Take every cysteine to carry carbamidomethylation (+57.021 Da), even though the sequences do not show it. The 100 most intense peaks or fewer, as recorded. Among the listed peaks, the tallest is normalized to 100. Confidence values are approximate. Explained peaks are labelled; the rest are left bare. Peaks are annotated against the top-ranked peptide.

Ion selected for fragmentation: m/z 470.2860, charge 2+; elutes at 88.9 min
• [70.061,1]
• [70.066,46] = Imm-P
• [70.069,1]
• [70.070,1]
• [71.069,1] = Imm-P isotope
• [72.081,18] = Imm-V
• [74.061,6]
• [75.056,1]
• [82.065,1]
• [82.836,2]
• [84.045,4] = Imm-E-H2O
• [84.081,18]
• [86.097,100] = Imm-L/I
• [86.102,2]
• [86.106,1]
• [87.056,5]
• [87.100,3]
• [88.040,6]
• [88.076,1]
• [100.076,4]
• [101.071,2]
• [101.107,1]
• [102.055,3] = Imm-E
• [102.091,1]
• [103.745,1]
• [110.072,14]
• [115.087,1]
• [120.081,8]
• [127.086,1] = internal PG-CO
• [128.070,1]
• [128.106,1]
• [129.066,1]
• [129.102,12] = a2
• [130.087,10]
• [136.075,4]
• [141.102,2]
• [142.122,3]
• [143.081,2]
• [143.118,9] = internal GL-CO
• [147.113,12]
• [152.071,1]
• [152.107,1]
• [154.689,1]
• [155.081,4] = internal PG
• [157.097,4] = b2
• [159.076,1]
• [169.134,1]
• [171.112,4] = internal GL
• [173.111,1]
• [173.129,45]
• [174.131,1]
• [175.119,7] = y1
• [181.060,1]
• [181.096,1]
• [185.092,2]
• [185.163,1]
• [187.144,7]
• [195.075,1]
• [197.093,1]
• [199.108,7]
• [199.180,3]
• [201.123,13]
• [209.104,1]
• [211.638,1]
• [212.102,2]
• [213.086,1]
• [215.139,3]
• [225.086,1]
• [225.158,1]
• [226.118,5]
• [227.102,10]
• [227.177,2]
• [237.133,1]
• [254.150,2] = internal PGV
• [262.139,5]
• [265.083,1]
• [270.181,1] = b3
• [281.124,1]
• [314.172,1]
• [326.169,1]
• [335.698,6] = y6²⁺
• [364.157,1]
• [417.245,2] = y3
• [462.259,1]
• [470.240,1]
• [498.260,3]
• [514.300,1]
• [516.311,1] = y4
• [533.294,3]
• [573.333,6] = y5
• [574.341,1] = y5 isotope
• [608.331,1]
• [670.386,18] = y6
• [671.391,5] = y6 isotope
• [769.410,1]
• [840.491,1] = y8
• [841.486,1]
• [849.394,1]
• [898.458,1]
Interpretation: VGLPGVLER
Estimated confidence: 0.99
Alternative assignments: none
Modified residues: none | Chemical formula: C42H74N12O12 | Backbone bonds with an ion: 7 of 8 | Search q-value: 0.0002 | Observed mass: 938.557 Da

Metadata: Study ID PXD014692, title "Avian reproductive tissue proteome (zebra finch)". Species of origin: Taeniopygia guttata. Digestion of the proteins employed trypsin. Instrument and fragmentation method: Q Exactive, HCD.